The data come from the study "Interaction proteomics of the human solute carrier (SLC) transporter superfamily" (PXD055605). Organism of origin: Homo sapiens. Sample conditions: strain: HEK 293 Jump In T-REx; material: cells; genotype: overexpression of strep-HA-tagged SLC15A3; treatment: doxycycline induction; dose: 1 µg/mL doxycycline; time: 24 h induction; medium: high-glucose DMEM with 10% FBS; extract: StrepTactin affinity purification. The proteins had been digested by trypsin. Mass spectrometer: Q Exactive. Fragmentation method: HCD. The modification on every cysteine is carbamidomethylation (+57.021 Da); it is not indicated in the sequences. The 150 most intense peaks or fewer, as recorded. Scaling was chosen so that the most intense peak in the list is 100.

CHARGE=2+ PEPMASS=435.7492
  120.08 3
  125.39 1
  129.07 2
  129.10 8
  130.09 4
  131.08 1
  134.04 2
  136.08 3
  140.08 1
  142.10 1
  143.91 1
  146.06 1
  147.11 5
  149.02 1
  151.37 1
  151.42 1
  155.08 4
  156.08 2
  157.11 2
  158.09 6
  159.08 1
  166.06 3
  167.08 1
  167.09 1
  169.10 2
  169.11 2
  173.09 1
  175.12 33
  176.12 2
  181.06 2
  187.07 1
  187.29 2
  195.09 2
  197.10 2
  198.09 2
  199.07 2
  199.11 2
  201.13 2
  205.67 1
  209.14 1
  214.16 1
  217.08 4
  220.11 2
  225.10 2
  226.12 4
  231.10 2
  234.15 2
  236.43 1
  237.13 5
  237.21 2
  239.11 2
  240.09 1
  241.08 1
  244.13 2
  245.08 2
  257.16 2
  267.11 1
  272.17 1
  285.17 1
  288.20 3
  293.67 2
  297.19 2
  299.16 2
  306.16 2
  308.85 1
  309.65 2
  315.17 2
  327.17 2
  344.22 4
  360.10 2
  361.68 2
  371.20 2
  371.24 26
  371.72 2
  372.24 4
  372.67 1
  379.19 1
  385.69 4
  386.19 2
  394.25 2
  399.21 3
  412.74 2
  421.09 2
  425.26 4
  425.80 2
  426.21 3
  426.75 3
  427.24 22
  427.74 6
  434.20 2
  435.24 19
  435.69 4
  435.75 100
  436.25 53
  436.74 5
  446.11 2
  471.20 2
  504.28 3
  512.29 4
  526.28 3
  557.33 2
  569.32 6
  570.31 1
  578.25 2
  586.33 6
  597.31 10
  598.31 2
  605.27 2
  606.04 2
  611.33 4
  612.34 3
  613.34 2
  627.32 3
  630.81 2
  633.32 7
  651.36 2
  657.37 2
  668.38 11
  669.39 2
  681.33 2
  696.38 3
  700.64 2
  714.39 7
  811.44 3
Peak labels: y1 +R (175.12), y6 (586.33), y6++ (293.67), y7 +A (657.37), y8 +G (714.39), b3 +RGA (285.17), b6 +PGS (526.28), b7 +A (597.31), b7++ (299.16), b8 +V (696.38), y1-H2O (157.11), y1-NH3 (158.09), y2-NH3 (257.16), b2-NH3 (197.10), a7 (569.32), a8 (668.38), prec-H2O++ (426.75), prec-NH3++ (427.24), prec++ (435.75), internal GAP (226.12), internal GSAV (315.17), y1 isotope (176.12), prec-NH3++ isotope (427.74), prec++ isotope (436.25), a8 isotope (669.39)
Candidate: RGAPGSAVR
ID confidence: almost certain, 99%
PTMs: none
Elemental formula: C35H63N15O11
Calculated mass: 869.4831 Da
Intensity explained: 52%
Bonds covered: 6 of 8
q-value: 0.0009
Protein match: Phosphatidylinositol 4-kinase type 2-beta (PI4K2B, Q8TCG2)
Measured neutral mass: 869.484 Da
Order taken from the database: P4-S6